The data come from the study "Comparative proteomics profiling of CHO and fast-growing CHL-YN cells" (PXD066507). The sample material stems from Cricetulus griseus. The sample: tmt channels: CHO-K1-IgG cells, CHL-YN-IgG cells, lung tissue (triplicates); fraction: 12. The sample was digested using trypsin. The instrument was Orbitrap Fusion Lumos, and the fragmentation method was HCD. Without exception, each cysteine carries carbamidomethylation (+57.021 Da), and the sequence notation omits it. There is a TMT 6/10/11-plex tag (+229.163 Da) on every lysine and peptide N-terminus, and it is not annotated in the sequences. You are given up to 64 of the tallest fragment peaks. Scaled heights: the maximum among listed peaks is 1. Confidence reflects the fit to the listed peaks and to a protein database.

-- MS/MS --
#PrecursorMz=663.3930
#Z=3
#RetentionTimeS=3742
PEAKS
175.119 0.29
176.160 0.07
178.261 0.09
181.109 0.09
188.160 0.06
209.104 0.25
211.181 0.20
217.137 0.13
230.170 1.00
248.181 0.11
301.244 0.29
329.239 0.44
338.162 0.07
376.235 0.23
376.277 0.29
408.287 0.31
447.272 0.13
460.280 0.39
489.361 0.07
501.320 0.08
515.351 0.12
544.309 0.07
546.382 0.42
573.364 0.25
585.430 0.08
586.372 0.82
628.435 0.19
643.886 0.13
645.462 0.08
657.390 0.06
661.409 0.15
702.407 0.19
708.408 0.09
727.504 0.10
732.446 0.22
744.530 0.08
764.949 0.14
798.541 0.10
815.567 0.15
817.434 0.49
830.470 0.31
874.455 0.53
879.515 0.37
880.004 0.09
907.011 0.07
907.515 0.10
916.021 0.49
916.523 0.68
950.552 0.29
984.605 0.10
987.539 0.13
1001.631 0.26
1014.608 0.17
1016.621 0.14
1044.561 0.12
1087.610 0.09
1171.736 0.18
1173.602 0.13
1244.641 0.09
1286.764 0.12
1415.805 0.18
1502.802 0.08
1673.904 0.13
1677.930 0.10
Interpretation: VMIEDGLGEAVLKR
Conf.: 0.99
Mods: only the fixed ones
Calculated mass: 1987.1542 Da
Intensity explained: 59%
Cleavages seen: 12 of 13
Observed mass: 1987.157 Da
Fragment assignments: 175.119 = y1, 230.170 = tag ion, 301.244 = a1, 329.239 = b1, 408.287 = y5²⁺, 460.280 = b2, 501.320 = y7²⁺, 515.351 = y2-NH3, 573.364 = b3, 586.372 = y9²⁺, 628.435 = y3-NH3, 643.886 = y10²⁺, 645.462 = y3, 657.390 = prec-H2O³⁺, 702.407 = b4, 708.408 = y11²⁺, 727.504 = y4-NH3, 744.530 = y4, 764.949 = y12²⁺, 798.541 = y5-NH3, 815.567 = y5, 817.434 = b5, 830.470 = y13²⁺, 874.455 = b6, 984.605 = y7-NH3, 987.539 = b7, 1001.631 = y7, 1044.561 = b8, 1171.736 = y9, 1173.602 = b9, 1244.641 = b10, 1286.764 = y10, 1415.805 = y11